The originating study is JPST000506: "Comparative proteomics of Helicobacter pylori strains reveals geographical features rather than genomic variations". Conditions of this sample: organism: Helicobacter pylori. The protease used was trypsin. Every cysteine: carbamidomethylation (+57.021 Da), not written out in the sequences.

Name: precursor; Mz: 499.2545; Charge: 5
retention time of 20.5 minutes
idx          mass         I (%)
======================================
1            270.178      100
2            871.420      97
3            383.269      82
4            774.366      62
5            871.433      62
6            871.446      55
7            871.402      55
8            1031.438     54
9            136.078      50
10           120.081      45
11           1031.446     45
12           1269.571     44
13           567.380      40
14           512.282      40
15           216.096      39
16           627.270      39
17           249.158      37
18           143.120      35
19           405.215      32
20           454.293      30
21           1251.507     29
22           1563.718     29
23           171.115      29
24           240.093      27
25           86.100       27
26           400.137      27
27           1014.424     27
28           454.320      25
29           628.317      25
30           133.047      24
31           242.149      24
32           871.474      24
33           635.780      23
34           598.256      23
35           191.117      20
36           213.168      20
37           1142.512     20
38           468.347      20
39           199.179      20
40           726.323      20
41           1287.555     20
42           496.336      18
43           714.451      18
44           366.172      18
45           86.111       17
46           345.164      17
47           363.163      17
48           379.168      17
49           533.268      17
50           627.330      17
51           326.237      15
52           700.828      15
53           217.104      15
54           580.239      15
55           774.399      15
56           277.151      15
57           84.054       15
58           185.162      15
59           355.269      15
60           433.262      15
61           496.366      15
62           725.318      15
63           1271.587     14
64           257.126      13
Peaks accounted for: 512.282 is y4, 774.366 is y6, 871.433 is y7, 1031.446 is y8, 1287.555 is y10, 700.828 is y11 2+, 1563.718 is y12, 171.115 is b2, 270.178 is b3, 383.269 is b4, 496.336 is b5, 567.380 is b6, 714.451 is b7, 1014.424 is y8-NH3, 1142.512 is y9-NH3, 1269.571 is y10-H2O, 635.780 is y10-NH3 2+, 143.120 is a2, 355.269 is a4, 468.347 is a5, 216.096 is internal-SQ, 242.149 is internal-LQ, 249.158 is internal-YL-CO, 277.151 is internal-YL, 363.163 is internal-FSQ, 366.172 is internal-EHV, 533.268 is internal-QYLQ, 725.318 is internal-PFDEHV, 120.081 is immonium F, 136.078 is immonium Y
Sequence: GLVLIAFSQYLQQCPFDEHVK
Confidence in the match: 99%
Other possibilities: nothing close
Mods: only the fixed ones | Monoisotopic mass: 2491.2570 Da | Precursor error: -8.4 ppm | Cleavages seen: 13 of 20 | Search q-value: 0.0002 | From protein: Albumin (ALB, P02769) | Residues: 45-65 | Taxon: Bos taurus